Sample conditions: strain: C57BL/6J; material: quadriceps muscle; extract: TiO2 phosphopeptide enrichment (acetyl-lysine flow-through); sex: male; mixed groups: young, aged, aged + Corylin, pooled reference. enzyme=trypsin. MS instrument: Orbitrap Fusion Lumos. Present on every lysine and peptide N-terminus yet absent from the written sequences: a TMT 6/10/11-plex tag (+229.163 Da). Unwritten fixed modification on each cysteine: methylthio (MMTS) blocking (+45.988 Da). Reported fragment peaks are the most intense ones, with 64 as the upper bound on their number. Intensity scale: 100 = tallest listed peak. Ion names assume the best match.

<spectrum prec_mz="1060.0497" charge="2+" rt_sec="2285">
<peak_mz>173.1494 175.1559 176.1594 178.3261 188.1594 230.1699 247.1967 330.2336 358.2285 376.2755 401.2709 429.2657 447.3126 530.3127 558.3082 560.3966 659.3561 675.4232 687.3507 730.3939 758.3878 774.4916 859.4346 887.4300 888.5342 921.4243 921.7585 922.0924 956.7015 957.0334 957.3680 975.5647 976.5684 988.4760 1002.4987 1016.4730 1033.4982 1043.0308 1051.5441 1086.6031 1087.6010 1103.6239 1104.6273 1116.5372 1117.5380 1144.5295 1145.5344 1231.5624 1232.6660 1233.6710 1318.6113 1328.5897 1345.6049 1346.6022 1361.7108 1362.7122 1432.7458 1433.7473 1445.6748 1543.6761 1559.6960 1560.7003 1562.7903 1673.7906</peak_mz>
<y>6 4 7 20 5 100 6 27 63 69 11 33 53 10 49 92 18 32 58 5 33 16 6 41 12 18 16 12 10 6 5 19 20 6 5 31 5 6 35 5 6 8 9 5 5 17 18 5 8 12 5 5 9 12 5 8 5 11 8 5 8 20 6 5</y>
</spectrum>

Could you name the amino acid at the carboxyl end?
K, that is, lysine.

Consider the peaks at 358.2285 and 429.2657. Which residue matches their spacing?
Spacing 71.0372 -> alanine (A), residue mass 71.0371.

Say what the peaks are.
{"376.2755": "y1 +K", "447.3126": "y2 +A", "560.3966": "y3 +L", "675.4232": "y4 +N[+0.9840]", "774.4916": "y5 +V", "888.5342": "y6 +N", "975.5647": "y7 +S", "1103.6239": "y8 +Q", "1232.6660": "y9 +E", "1361.7108": "y10 +E", "1432.7458": "y11 +A", "358.2285": "b1 +Q", "429.2657": "b2 +A", "558.3082": "b3 +E", "687.3507": "b4 +E", "758.3878": "b5 +A", "887.4300": "b6 +E", "1016.4730": "b7 +E", "1144.5295": "b8 +Q", "1231.5624": "b9 +S", "1345.6049": "b10 +N", "1559.6960": "b12 +VN[+0.9840]", "1086.6031": "y8-NH3", "1673.7906": "y13-NH3", "1328.5897": "b10-NH3", "330.2336": "a1", "401.2709": "a2", "530.3127": "a3", "659.3561": "a4", "730.3939": "a5", "859.4346": "a6", "988.4760": "a7", "1116.5372": "a8", "1051.5441": "prec-NH3^2+", "230.1699": "intact tag", "976.5684": "y7 isotope", "1104.6273": "y8 isotope", "1117.5380": "a8 isotope", "1145.5344": "b8 isotope", "1346.6022": "b10 isotope", "1362.7122": "y10 isotope"}

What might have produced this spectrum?
QAEEAEEQSNVN[+0.9840]LAK
Certainty: secure, 99%

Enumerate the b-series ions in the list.
b1, b2, b3, b4, b5, b6, b7, b8, b9, b10 and b12.

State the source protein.
Myosin-4 (Myh4, Q5SX39), residues 1885 to 1899; the same sequence is also encoded elsewhere (other genes: 1).